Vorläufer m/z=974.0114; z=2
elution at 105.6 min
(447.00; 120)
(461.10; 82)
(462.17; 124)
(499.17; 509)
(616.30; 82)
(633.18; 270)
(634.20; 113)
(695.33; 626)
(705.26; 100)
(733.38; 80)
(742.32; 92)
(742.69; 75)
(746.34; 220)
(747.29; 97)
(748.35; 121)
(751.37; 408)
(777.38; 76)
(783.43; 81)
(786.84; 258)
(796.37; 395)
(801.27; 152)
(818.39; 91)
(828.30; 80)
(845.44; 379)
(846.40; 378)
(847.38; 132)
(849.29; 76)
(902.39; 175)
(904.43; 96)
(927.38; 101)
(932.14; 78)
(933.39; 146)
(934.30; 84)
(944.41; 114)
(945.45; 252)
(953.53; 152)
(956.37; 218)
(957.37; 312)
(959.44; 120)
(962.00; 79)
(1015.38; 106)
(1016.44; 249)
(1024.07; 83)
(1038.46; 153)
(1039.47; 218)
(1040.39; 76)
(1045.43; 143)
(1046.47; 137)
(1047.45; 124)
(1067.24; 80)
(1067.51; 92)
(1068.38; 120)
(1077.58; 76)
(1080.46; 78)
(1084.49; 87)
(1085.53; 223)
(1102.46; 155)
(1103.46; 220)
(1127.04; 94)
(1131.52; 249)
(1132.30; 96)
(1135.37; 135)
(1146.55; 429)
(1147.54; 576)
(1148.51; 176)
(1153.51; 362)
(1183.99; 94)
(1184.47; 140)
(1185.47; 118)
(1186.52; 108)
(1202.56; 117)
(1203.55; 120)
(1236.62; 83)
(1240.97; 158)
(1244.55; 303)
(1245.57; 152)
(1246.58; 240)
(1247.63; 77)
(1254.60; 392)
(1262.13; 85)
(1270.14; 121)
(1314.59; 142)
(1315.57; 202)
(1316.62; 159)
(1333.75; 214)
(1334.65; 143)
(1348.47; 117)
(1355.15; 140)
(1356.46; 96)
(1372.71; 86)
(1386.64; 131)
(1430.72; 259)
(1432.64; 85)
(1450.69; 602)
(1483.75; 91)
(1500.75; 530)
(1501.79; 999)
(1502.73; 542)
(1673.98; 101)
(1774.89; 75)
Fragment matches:
461.10 → y4
633.18 → y6 +GD
746.34 → y7 +I
845.44 → y8 +V
944.41 → y9 +V
1045.43 → y10 +T
1146.55 → y11 +T
1500.75 → y15
751.37 → y15++
801.27 → b8
902.39 → b9 +T
1102.46 → b11 +TV
1314.59 → b13 +VI
1386.64 → y14-NH3
1483.75 → y15-NH3
777.38 → y16-H2O++
783.43 → b8-H2O
1084.49 → b11-H2O
634.20 → y6 isotope
747.29 → y7 isotope
Best match: FDIAPASVTTVVIGDWGAK
Estimated probability: 0.99
Other possibilities: none
Formula: C90H139N21O27; Mass error: -3.4 ppm; Matched intensity: 21%; Bonds covered: 8 of 18; Observed mass: 1946.008 Da; Residues the ladder does not order: F1-A4, P5-V8, G14-D15, W16-K19

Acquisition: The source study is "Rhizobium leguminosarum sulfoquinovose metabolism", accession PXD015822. Sample from Rhizobium cf. leguminosarum. Conditions of this sample: material: whole cell lysate; treatment: sulfoquinovose. Peptides were produced with trypsin as the protease. For these measurements the instrument was LTQ Orbitrap Elite and fragmentation was done by CID. Expect fragment mass errors of up to 0.5 m/z.